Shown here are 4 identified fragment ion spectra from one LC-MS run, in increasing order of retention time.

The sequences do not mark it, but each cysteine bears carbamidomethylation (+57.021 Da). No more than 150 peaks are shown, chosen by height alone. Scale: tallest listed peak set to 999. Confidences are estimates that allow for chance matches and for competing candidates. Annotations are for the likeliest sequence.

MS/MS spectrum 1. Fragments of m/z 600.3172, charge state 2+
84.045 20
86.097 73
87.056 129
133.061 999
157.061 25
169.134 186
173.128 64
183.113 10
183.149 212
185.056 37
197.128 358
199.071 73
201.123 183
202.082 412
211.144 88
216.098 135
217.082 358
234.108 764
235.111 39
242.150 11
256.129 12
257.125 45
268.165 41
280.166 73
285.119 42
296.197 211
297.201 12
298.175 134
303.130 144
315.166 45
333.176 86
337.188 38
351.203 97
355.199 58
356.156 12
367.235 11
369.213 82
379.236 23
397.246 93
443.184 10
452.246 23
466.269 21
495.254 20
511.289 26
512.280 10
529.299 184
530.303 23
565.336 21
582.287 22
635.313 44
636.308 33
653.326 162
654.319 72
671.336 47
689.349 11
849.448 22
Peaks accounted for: imm. L/I 86.097, imm. N 87.056, y1 133.061, internal PV-28 169.134, internal IS-28 173.128, internal IS-18 183.113, internal PI-28 183.149, b2-17 185.056, internal PV 197.128, internal IS 201.123, b2 202.082, internal PI 211.144, y2-18 216.098, y2-17 217.082, y2 234.108, y2 13C 235.111, internal SAP 256.129, internal APV 268.165, internal PIS-18 280.166, b3-18 285.119, internal PVV 296.197, internal PVV 13C 297.201, internal PIS 298.175, b3 303.130, y3-18 315.166, y3 333.176, internal SAPV 355.199, internal APVV 367.235, internal PISA 369.213, internal PVVT 397.246, internal PISAP 466.269, b5-18 495.254, y5-18 511.289, y5 529.299, y5 13C 530.303, internal PISAPV 565.336, b6-18 582.287, b7-18 653.326, b7 671.336, b9-18 849.448
Possible identities:
* SNTPISAPVVTN | 99%

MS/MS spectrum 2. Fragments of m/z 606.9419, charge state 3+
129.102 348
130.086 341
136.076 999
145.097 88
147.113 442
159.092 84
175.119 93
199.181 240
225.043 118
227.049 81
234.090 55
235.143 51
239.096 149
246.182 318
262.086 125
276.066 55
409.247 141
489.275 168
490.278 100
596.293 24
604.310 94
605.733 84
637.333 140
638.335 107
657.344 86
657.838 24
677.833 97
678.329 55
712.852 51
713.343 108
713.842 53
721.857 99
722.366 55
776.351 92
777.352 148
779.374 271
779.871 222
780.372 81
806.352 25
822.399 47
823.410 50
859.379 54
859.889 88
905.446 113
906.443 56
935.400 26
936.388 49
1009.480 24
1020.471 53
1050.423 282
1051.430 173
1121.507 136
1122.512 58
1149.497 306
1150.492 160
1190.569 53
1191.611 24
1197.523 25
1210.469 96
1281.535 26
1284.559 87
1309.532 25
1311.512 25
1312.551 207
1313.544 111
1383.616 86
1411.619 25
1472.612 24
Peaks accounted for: y1-18 129.102, y1-17 130.086, imm. Y 136.076, y1 147.113, imm. W 159.092, a2 234.090, y2 246.182, b2 262.086, internal CD 276.066, y3 409.247, y10^2+ 657.344, y11-18^2+ 712.852, y11-17^2+ 713.343, y11-17^2+ 13C 713.842, y11^2+ 721.857, y12^2+ 779.374, y12^2+ 13C 779.871, y12^2+ 13C2 780.372, y13^2+ 859.379, b10 1311.512
Possible identities:
* TCDEWDRYANVYVK | 99%

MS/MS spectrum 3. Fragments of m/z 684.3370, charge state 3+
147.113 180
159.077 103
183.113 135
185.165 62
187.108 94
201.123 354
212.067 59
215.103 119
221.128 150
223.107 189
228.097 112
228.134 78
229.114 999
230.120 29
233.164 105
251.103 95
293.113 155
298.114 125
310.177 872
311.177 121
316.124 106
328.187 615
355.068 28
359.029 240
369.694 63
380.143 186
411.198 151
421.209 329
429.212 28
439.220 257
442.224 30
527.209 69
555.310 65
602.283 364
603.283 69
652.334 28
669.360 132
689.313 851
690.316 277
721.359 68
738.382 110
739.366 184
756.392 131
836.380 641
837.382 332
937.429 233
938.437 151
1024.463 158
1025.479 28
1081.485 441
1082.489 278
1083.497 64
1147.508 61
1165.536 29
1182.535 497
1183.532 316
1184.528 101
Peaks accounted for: y1 147.113, internal TG 159.077, internal DV-28 187.108, a2 201.123, internal DV 215.103, internal SY-28 223.107, internal LN 228.134, internal SY 251.103, internal YE 293.113, internal NNS-18 298.114, y2 310.177, y2 13C 311.177, internal NNS 316.124, b3 328.187, internal SYE 380.143, y3-18 421.209, internal LNNS 429.212, y3 439.220, b5 555.310, y4 602.283, y4 13C 603.283, b6-17 652.334, b6 669.360, y5 689.313, y5 13C 690.316, b7-18 738.382, b7-17 739.366, b7 756.392, y6 836.380, y6 13C 837.382, y7 937.429, y7 13C 938.437, y8 1024.463, y9 1081.485, y9 13C 1082.489, y9 13C2 1083.497, y10 1182.535, y10 13C 1183.532, y10 13C2 1184.528
Possible identities:
* IDVLNNSLTGSTFSYEYK | 99%

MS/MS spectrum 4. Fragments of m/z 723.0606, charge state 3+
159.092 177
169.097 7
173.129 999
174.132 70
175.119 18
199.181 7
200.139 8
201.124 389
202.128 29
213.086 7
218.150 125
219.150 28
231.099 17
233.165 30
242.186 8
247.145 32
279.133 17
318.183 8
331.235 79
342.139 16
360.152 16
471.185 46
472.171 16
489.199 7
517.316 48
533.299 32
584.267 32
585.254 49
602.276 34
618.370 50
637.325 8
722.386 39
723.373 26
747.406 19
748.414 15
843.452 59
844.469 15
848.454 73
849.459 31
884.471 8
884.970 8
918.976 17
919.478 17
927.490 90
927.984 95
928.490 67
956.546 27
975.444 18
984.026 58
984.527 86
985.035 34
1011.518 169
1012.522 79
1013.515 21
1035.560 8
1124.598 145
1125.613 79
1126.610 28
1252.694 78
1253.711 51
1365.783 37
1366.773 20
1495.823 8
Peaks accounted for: imm. W 159.092, a2 173.129, a2 13C 174.132, y2-18 200.139, b2 201.124, b2 13C 202.128, internal TE-18 213.086, y2 218.150, internal TE 231.099, internal LK 242.186, y3 331.235, internal SGNT 360.152, y4 517.316, y6 747.406, y6 13C 748.414, y7 848.454, y7 13C 849.459, b16^2+ 918.976, b16^2+ 13C 919.478, y16^2+ 927.490, y16^2+ 13C 927.984, y16^2+ 13C2 928.490, y17^2+ 984.026, y17^2+ 13C 984.527, y17^2+ 13C2 985.035, y8 1011.518, y8 13C 1012.522, y9 1124.598, y10 1252.694, y11 1365.783
Possible identities:
* SLLSGNTELKIYTETWLAK | 99%

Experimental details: The peptides come from proteins digested with trypsin. These spectra were measured on Q Exactive.